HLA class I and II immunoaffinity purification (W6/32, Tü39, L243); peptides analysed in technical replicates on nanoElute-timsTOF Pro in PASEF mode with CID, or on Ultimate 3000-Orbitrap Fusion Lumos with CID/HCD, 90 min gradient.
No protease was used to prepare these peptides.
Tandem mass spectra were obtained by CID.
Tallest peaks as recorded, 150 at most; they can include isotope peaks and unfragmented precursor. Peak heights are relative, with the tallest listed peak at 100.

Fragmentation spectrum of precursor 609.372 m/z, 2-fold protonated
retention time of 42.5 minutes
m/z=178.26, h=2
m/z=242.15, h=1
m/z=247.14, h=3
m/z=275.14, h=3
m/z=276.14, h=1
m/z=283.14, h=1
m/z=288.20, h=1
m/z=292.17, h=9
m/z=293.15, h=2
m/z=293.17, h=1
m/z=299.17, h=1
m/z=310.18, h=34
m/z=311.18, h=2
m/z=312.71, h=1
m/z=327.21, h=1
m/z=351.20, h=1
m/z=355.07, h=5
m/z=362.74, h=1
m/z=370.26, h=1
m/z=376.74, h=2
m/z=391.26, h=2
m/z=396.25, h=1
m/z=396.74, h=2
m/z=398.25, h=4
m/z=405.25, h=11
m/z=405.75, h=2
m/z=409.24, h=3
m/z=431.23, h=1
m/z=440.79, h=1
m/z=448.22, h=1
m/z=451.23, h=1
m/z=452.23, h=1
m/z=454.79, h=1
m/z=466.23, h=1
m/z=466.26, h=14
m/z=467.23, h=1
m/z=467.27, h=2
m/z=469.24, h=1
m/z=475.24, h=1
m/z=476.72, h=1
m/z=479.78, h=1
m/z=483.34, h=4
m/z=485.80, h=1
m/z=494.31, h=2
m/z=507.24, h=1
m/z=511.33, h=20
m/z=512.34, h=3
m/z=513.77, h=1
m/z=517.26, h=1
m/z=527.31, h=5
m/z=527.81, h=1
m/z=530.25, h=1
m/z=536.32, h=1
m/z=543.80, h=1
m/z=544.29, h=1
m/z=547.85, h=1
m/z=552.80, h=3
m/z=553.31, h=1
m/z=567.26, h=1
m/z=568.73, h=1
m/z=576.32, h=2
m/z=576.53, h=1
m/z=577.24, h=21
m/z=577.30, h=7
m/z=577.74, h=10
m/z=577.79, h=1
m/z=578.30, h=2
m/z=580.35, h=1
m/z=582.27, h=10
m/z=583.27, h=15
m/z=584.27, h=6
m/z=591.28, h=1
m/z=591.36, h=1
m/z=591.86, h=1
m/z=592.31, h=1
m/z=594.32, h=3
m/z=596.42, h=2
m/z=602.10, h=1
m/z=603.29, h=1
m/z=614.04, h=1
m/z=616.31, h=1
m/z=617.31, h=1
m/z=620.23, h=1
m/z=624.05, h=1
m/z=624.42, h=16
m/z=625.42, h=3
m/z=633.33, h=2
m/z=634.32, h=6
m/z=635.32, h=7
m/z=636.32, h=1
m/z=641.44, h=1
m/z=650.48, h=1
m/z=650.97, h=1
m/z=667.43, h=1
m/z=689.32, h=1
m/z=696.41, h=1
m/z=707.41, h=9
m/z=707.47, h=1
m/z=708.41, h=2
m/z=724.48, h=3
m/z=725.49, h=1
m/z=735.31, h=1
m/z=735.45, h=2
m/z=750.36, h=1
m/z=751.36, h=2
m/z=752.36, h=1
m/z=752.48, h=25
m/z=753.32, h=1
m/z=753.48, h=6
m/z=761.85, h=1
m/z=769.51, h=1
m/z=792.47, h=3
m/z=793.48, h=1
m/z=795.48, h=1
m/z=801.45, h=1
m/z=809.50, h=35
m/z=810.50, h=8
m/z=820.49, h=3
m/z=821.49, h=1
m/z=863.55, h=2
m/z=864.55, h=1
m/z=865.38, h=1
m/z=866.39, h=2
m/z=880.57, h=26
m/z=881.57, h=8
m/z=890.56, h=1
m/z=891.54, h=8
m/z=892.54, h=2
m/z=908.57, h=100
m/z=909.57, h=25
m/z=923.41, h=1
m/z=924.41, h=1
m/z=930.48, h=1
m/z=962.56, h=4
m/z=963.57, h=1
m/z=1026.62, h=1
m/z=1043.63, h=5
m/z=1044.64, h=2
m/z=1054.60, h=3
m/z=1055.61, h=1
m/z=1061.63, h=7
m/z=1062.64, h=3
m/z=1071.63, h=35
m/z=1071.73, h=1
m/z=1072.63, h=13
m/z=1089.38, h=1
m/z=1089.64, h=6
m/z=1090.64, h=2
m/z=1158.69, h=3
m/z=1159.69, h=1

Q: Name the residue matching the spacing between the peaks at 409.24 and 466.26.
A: Observed 57.02, residue mass 57.02, matched to glycine (G).

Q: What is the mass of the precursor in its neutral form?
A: First m/z − 1.00728, then × 2: 1216.729 Da.

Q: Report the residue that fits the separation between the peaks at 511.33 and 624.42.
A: Gap 113.09: leucine or isoleucine (L/I), residue mass 113.08.

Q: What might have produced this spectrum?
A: RVAAILQGVYK
Match confidence: 0.99

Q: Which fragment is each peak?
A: 242.15 = int LQ, 292.17 = y2-H2O+, 293.15 = y2-NH3+, 293.17 = y2-H2O+ isotope, 299.17 = int LQG, 310.18 = y2+, 311.18 = y2+ isotope, 312.71 = b6++, 327.21 = b3+, 370.26 = a4+, 376.74 = b7++, 396.25 = b8-H2O++, 396.74 = b8-NH3++, 398.25 = b4+, 405.25 = b8++, 405.75 = b8++ isotope, 409.24 = y3+, 448.22 = int QGVY, 454.79 = b9++, 466.26 = y4+, 467.27 = y4+ isotope, 483.34 = a5+, 494.31 = b5-NH3+, 511.33 = b5+, 512.34 = b5+ isotope, 527.31 = b10-H2O++, 527.81 = b10-H2O++ isotope, 536.32 = b10++, 577.30 = y5-NH3+, 578.30 = y5-NH3+ isotope, 594.32 = y5+, 596.42 = a6+, 624.42 = b6+, 625.42 = b6+ isotope, 707.41 = y6+, 708.41 = y6+ isotope, 724.48 = a7+, 725.49 = a7+ isotope, 735.45 = b7-NH3+, 752.48 = b7+, 753.48 = b7+ isotope, 792.47 = b8-NH3+, 793.48 = b8-NH3+ isotope, 809.50 = b8+, 810.50 = b8+ isotope, 820.49 = y7+, 821.49 = y7+ isotope, 880.57 = a9+, 881.57 = a9+ isotope, 890.56 = b9-H2O+, 891.54 = y8+, 892.54 = y8+ isotope, 908.57 = b9+, 909.57 = b9+ isotope, 962.56 = y9+, 1043.63 = a10+, 1044.64 = a10+ isotope, 1054.60 = b10-NH3+, 1055.61 = b10-NH3+ isotope, 1061.63 = y10+, 1062.64 = y10+ isotope, 1071.63 = b10+, 1072.63 = b10+ isotope
Probable co-eluting peptide: RYFDPANGKF, 2+, precursor 607.80. Ions: 351.20 = y3+, 582.27 = b4+, 633.33 = y6+, 750.36 = b6+